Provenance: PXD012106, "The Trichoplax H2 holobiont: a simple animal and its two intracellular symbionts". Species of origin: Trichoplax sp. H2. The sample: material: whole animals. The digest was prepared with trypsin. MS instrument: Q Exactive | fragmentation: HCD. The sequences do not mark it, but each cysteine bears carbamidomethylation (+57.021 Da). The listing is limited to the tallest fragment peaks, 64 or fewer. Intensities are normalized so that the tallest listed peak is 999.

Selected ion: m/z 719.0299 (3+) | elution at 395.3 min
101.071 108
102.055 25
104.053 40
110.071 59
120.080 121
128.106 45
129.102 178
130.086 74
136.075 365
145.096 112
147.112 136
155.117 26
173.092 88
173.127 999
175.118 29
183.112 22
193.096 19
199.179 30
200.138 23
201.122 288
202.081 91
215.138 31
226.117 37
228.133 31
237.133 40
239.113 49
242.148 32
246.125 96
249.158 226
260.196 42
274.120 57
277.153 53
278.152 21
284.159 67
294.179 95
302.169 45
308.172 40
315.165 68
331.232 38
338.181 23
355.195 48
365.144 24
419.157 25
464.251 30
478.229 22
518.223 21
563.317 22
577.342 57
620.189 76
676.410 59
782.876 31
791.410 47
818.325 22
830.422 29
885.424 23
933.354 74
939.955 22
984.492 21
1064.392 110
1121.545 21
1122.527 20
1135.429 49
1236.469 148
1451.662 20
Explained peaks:
* 147.112 = y1
* 294.179 = y2
* 885.424 = y7
* 984.492 = y8
* 1121.545 = y9
* 1451.662 = y12
* 782.876 = y13++
* 939.955 = y16++
* 277.153 = b2
* 478.229 = b4
* 129.102 = y1-H2O
* 130.086 = y1-NH3
* 830.422 = y14-H2O++
* 249.158 = a2
* 315.165 = SNL internal
* 365.144 = YSN internal
* 102.055 = E immonium
* 110.071 = H immonium
* 120.080 = F immonium
* 136.075 = Y immonium
Best candidate: IYSNLIESNHVEEFSVFK, probability 0.99
PTMs: none
Molecular formula: C99H147N23O31
Theoretical neutral mass: 2154.0633 Da
Intensity explained: 32%
Cleavages seen: 9 of 17
Source protein: K Homology domain-containing protein (TRIADDRAFT_26766, B3S083)
Observed mass: 2154.068 Da
Order taken from the database: I1-Y2, S3-N4, E7-N9, E12-V16